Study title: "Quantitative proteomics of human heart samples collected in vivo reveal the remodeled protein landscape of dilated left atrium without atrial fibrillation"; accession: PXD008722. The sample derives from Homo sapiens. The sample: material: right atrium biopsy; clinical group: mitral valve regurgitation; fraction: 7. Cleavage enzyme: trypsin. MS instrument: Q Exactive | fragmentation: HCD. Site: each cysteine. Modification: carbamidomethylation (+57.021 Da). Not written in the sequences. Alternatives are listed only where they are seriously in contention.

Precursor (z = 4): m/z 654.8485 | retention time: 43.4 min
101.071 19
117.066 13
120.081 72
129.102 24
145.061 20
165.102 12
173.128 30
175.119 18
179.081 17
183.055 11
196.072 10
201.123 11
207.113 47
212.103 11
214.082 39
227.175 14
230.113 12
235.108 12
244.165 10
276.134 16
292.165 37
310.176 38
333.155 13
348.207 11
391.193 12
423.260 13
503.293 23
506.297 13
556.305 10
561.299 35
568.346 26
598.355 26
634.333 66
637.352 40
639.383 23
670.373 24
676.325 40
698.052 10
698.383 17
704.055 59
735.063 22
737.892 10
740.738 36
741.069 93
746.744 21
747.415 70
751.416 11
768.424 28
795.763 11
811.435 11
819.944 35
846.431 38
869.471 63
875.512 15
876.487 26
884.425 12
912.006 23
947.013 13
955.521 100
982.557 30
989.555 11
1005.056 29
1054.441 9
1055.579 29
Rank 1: GSSFQTVSALHRENLNKLMTNLR (confident, 99%)
PTMs: none | Elemental formula: C111H186N36O35S | Calculated mass: 2615.3602 Da | Intensity explained: 55% | Cleavages seen: 16 of 22 | Order taken from the database: G1-S2, R12-L15, T20-L22
Fragment matches: 101.071 -> Q immonium; 117.066 -> a2+; 120.081 -> F immonium; 145.061 -> b2+; 173.128 -> int(TV-CO); 175.119 -> y1+; 201.123 -> int(TV); 207.113 -> int(SF-CO); 212.103 -> int(QT-H2O); 214.082 -> b3-H2O+; 230.113 -> int(QT); 235.108 -> int(SF); 276.134 -> int(FQ); 503.293 -> y4+; 634.333 -> y5+; 637.352 -> y16+++; 670.373 -> y17+++; 704.055 -> y18+++; 746.744 -> y19+++; 747.415 -> y6+; 751.416 -> y12++; 795.763 -> y20+++; 811.435 -> y13-NH3++; 819.944 -> y13++; 875.512 -> y7+; 876.487 -> y14++; 912.006 -> y15++; 947.013 -> y16-NH3++; 955.521 -> y16++; 989.555 -> y8+; 1005.056 -> y17++; 1055.579 -> y18++